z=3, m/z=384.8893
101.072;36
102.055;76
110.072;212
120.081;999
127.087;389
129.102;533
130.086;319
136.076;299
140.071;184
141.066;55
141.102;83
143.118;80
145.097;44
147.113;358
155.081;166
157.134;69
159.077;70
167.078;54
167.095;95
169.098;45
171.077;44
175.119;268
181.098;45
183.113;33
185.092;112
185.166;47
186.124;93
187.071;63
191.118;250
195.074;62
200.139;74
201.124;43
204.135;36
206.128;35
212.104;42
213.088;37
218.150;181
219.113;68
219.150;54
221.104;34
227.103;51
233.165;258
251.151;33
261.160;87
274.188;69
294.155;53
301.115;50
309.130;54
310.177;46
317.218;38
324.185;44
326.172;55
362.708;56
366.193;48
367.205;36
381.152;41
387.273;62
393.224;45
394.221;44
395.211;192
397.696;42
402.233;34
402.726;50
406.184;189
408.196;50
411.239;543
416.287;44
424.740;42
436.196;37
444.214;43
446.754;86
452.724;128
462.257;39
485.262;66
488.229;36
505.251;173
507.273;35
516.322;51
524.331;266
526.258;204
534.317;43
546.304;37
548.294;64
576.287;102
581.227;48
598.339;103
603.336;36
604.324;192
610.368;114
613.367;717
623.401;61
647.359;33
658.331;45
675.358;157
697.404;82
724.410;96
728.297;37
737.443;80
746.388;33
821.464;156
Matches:
  IFAPNH(cam)VVAK - fairly high
Share of listed intensity explained: 44%; From protein: Ribosomal protein L18a (RPL18A, F7CVP9); Position in protein: 32-41; Stretches of unproven order: I1-F2
Annotation: imm. H 110.072, imm. F 120.081, y1-H2O 129.102, y1-NH3 130.086, y1 147.113, y2-H2O 200.139, y2-NH3 201.124, y2 218.150, a2 233.165, b2 261.160, y3 317.218, y6 2+ 362.708, int(H(cam)VV) 393.224, y7-NH3 2+ 402.726, int(PNH(cam)) 406.184, int(NH(cam)V) 408.196, y7 2+ 411.239, y4 416.287, y8 2+ 446.754, int(PNH(cam)V) 505.251, int(PNH(cam)VV) 604.324, y5 610.368, int(PNH(cam)VVA) 675.358, y6 724.410, y7 821.464

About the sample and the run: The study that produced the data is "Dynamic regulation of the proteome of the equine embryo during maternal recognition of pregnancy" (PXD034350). The specimen is from Equus caballus. Experimental condition: material: embryo (conceptus). The protease used was trypsin. MS/MS on Q Exactive HF, fragmentation by HCD.